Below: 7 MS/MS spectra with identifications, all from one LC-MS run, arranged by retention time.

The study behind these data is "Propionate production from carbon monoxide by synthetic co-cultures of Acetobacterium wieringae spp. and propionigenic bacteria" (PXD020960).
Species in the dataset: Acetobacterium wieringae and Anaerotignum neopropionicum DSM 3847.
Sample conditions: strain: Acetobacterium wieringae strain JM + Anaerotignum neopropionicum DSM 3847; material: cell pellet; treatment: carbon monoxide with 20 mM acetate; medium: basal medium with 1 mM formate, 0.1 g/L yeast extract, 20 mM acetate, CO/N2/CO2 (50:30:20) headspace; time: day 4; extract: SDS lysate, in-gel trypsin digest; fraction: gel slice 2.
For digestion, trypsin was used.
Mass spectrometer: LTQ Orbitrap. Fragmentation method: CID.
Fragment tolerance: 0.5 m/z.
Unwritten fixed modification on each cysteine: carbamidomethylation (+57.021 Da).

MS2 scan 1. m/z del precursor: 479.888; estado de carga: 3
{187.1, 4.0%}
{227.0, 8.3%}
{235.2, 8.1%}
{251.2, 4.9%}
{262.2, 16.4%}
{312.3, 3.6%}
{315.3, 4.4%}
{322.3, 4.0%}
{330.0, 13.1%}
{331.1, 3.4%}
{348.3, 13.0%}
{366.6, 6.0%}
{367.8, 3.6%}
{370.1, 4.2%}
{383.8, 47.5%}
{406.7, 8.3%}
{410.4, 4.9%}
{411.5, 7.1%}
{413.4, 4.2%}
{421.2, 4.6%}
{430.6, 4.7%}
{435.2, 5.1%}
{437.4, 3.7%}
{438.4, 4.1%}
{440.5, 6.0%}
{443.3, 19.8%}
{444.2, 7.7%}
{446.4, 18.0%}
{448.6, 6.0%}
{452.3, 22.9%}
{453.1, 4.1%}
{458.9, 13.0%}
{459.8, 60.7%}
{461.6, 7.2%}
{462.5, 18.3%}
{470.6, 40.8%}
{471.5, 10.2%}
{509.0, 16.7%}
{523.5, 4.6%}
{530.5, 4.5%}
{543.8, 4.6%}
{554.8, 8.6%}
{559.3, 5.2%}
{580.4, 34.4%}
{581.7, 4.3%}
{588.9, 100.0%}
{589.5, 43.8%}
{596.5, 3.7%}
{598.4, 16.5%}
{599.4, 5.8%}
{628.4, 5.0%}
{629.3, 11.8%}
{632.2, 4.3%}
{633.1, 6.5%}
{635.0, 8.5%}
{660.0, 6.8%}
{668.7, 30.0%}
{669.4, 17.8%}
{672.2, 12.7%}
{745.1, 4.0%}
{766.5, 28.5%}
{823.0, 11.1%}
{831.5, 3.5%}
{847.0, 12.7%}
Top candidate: TCCLHPANATHR
Probability correct: 99%
Lower-ranked matches: n/a
Fragment ions: 588.9 y10++, 383.8 y7++, 668.7 y11++, 766.5 y7, 452.3 y8++, 443.3 y8-H2O++, 446.4 y11+++, 669.4 y6, 509.0 y9++, 598.4 y5, 262.2 b2, 672.2 b5, 599.4 y5 isotope, 413.4 y3, 312.3 y2

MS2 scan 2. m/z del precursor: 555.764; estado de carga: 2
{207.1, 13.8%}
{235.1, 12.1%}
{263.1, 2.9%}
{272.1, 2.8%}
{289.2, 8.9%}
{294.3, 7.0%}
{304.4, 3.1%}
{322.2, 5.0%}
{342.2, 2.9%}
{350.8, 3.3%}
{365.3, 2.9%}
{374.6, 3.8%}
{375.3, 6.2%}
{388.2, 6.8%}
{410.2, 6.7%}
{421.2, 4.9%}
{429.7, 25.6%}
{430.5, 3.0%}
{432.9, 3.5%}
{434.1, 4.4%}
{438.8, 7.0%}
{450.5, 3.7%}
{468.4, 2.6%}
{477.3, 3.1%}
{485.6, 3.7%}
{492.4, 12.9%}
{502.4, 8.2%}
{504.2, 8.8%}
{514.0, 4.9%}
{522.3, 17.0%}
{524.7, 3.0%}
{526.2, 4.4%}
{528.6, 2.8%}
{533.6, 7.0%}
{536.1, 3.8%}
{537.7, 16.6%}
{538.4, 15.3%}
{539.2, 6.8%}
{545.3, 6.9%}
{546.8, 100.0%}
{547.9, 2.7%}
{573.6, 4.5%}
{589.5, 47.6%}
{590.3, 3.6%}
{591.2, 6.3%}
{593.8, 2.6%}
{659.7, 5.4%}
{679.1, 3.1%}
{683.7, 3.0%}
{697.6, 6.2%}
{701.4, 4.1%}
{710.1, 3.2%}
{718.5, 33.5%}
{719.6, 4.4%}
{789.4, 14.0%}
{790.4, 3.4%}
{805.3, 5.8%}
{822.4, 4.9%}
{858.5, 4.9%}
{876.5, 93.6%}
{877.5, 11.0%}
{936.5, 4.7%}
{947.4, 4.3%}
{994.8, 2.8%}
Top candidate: YASAESNVNR
Probability correct: 99%
Lower-ranked matches: n/a
Fragment ions: 546.8 precursor-H2O++, 876.5 y8, 589.5 y5, 718.5 y6, 429.7 y8-H2O++, 522.3 b5, 789.4 y7, 207.1 a2, 235.1 b2, 877.5 y8 isotope, 289.2 y2, 504.2 b5-H2O, 502.4 y4, 294.3 a3, 388.2 y3, 591.2 b6-H2O, 375.3 b4-H2O, 322.2 b3, 858.5 y8-H2O, 822.4 b8, 936.5 b9, 719.6 y6 isotope, 947.4 y9, 701.4 y6-NH3, 790.4 y7 isotope, 365.3 a4

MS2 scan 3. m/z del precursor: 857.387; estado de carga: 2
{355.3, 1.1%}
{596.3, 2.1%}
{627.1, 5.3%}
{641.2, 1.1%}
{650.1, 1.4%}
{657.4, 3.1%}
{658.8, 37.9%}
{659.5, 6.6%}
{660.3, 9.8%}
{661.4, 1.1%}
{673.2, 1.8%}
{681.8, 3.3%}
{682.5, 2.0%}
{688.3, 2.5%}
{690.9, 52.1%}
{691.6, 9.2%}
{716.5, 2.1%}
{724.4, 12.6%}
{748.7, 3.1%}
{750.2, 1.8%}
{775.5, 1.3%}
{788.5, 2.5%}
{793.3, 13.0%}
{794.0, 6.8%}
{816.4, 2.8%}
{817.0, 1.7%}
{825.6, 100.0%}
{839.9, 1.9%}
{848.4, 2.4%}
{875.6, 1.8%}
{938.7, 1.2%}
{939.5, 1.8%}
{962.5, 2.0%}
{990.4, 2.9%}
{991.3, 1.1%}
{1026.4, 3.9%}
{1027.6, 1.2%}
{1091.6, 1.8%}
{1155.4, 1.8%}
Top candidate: FADPQESSKPM[+15.9949]SAM[+15.9949]R
Probability correct: 99%
Lower-ranked matches: n/a
Fragment ions: 690.9 y12++, 724.4 y6, 660.3 a6, 627.1 y5, 1026.4 y9, 681.8 y12-H2O++, 990.4 b9, 688.3 b6, 848.4 precursor-H2O++, 962.5 a9, 1027.6 y9 isotope, 991.3 b9 isotope

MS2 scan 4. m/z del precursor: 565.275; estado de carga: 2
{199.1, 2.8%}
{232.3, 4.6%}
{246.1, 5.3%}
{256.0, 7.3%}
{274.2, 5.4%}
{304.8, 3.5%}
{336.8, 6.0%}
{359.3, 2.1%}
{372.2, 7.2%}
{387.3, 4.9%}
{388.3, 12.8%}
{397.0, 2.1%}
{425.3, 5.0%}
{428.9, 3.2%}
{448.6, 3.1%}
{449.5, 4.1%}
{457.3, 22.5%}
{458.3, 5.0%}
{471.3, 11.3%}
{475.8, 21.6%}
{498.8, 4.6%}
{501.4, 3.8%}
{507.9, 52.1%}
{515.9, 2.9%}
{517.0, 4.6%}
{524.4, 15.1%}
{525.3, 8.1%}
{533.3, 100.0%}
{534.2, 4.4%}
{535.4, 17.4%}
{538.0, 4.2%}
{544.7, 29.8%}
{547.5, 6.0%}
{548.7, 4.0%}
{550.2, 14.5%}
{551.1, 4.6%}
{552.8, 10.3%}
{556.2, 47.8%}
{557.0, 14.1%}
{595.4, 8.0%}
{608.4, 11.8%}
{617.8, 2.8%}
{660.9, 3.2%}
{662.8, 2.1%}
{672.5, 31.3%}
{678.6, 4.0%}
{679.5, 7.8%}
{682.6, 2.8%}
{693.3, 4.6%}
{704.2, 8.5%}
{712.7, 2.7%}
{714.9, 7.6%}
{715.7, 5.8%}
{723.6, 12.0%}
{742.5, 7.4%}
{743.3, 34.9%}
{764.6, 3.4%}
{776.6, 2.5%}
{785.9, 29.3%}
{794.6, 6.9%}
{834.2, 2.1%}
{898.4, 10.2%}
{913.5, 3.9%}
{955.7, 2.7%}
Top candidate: DTGLAHM[+15.9949]GVGR
Probability correct: 99%
Lower-ranked matches: n/a
Fragment ions: 507.9 y10++, 556.2 precursor-H2O++, 743.3 y7, 672.5 y6, 457.3 y9++, 535.4 y5, 388.3 y4, 898.4 b9, 595.4 b6, 742.5 b7, 336.8 y6++, 274.2 b3, 387.3 b4, 232.3 y2, 913.5 y9, 199.1 b2-H2O, 955.7 b10, 359.3 a4

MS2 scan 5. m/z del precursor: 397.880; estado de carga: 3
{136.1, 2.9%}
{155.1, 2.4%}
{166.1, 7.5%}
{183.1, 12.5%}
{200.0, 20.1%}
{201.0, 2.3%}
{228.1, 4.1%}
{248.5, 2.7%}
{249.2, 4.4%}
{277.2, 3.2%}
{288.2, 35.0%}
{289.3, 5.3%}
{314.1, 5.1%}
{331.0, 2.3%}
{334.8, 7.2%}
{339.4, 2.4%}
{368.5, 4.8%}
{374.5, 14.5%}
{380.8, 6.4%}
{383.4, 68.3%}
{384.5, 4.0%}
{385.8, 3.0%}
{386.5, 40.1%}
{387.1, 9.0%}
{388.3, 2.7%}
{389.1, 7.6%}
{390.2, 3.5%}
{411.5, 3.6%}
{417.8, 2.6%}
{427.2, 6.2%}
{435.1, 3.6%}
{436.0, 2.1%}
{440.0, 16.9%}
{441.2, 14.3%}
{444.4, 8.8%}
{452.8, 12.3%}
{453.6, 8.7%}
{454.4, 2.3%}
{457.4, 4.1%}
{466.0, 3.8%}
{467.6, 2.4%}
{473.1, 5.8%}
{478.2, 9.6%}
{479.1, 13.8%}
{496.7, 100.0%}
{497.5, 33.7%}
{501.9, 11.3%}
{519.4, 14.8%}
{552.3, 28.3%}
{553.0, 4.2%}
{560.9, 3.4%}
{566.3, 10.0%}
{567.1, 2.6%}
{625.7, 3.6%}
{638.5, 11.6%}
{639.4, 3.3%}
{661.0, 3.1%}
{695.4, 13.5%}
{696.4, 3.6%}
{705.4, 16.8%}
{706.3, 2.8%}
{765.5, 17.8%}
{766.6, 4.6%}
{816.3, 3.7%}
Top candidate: AQNIPHQDLR
Probability correct: 99%
Lower-ranked matches: n/a
Fragment ions: 496.7 y8++, 383.4 y6++, 386.5 b7-H2O++, 288.2 y2, 200.0 b2, 765.5 y6, 440.0 y7++, 374.5 y9+++ or y6-H2O++, 183.1 b2-NH3, 452.8 b8++, 334.8 y5++, 427.2 b4, 314.1 b3, 766.6 y6 isotope, 560.9 y9++

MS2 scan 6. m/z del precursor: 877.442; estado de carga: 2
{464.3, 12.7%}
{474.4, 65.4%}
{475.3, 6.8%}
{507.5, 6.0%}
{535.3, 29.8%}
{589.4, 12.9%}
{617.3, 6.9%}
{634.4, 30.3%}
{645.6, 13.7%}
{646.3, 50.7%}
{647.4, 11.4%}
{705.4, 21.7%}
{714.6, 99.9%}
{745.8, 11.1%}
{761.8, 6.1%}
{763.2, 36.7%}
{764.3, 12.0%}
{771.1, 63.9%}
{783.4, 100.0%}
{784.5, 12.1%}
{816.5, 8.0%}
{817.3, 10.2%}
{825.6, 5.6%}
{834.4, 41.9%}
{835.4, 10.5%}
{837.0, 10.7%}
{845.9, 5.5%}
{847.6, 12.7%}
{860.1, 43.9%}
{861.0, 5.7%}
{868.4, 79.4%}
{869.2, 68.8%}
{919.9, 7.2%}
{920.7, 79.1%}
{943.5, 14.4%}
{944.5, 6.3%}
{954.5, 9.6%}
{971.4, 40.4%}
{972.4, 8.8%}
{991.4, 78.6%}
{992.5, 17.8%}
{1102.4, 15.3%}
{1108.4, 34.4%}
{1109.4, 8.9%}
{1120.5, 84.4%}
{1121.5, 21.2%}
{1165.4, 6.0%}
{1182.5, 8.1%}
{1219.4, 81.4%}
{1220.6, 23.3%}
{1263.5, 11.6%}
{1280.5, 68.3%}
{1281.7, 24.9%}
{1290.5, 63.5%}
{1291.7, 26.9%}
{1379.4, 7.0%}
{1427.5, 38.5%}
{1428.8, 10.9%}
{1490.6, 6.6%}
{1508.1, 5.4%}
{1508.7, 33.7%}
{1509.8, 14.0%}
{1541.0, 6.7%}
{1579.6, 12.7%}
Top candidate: NVIHAVEAHHGDVEAR
Probability correct: 99%
Lower-ranked matches: n/a
Fragment ions: 783.4 y7, 714.6 y13++, 1120.5 y10, 1219.4 y11, 868.4 precursor-H2O++, 920.7 y8, 991.4 y9, 1280.5 b12, 474.4 y4, 771.1 y14++, 1290.5 y12, 646.3 y6, 834.4 b8, 971.4 b9, 1427.5 y13, 763.2 b7, 1108.4 b10, 1508.7 b14, 634.4 b6, 535.3 b5, 1291.7 y12 isotope, 1281.7 b12 isotope, 1220.6 y11 isotope, 705.4 y13-H2O++, 1121.5 y10 isotope, 992.5 y9 isotope, 1102.4 y10-H2O, 943.5 a9, 1509.8 b14 isotope, 645.6 y12++, 589.4 y5, 464.3 b4, 1579.6 b15, 784.5 y7 isotope, 764.3 b7 isotope, 1263.5 b12-NH3, 647.4 y6 isotope, 835.4 b8 isotope, 817.3 b8-NH3, 954.5 b9-NH3, 1109.4 b10 isotope, 972.4 b9 isotope, 816.5 b8-H2O, 1379.4 b13, 617.3 b6-NH3, 475.3 y4 isotope, 1490.6 b14-H2O, 761.8 y14-H2O++, 1165.4 b11, 507.5 a5

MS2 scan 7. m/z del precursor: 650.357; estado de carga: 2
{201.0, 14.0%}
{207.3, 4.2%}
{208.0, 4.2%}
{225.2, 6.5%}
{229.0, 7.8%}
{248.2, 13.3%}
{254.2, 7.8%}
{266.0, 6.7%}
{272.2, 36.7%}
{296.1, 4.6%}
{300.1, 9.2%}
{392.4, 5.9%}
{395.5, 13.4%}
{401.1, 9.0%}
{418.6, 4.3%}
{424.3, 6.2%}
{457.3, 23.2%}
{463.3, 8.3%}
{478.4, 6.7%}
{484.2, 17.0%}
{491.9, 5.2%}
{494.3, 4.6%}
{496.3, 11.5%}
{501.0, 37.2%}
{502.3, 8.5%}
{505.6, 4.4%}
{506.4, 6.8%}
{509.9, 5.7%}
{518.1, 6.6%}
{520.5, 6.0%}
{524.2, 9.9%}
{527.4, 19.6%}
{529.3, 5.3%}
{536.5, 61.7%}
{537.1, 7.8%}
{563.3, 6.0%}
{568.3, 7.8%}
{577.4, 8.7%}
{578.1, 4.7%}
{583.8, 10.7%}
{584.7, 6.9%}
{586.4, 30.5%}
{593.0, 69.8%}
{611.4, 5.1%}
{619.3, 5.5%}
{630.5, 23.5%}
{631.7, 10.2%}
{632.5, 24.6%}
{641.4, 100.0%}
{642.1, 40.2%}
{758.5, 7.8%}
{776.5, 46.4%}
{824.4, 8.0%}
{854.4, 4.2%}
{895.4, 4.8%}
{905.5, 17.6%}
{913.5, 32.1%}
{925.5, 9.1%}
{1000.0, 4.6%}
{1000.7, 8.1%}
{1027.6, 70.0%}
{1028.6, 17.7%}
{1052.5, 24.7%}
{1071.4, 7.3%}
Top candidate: DIASHKPGVFTK
Probability correct: 99%
Lower-ranked matches: n/a
Fragment ions: 641.4 precursor-H2O++, 593.0 y11++, 536.5 y10++, 776.5 y7, 501.0 y9++, 272.2 a3, 913.5 y8, 1052.5 b10, 457.3 y8++, 905.5 b9, 201.0 a2, 248.2 y2, 496.3 a5, 583.8 y11-H2O++, 524.2 b5, 300.1 b3, 577.4 b11++, 1000.7 y9, 758.5 y7-H2O, 229.0 b2, 506.4 b5-H2O, 494.3 y4